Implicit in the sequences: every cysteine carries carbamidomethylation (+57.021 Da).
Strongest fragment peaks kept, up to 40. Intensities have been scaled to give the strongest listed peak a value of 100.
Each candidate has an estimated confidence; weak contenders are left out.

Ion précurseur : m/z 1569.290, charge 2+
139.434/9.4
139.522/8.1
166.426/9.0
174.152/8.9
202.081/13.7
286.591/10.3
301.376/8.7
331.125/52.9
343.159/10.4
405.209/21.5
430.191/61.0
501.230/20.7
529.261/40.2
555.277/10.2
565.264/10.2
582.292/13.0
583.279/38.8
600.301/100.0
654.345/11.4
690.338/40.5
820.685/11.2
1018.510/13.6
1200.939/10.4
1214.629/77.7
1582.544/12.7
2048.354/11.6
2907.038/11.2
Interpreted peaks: 405.209 y4, 690.338 y7, 1018.510 y10, 1214.629 y12, 202.081 b2, 331.125 b3, 430.191 b4, 529.261 b5, 600.301 b6, 582.292 b6-H2O, 583.279 b6-NH3, 343.159 internal-NEV
Candidates:
1. SNEVVAVPTNGTVNNVAQEPVNTLGDISGNK, probability 90%
Cleavages seen: 9 of 30; Taxon: Homo sapiens; Neutral mass: 3136.565 Da; Residues the ladder does not order: S1-N2, V7-E19, P20-V21, N22-L24, G25-I27, S28-K31

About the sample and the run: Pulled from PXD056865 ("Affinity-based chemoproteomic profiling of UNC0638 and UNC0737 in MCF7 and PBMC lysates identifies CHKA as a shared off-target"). The biological material was derived from Homo sapiens. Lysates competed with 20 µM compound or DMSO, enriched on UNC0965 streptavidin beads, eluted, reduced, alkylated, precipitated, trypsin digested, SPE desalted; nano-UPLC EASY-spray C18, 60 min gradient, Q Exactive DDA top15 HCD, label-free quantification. Conditions of this sample: strain: MCF7; material: whole cell lysate; extract: affinity pull-down on immobilised UNC0965 (biotinylated UNC0638). Proteins were cut into peptides with trypsin. Instrument for these spectra: Q Exactive. Peaks come from MaxQuant's processed lists, in which most multiply charged fragments are given as 1+.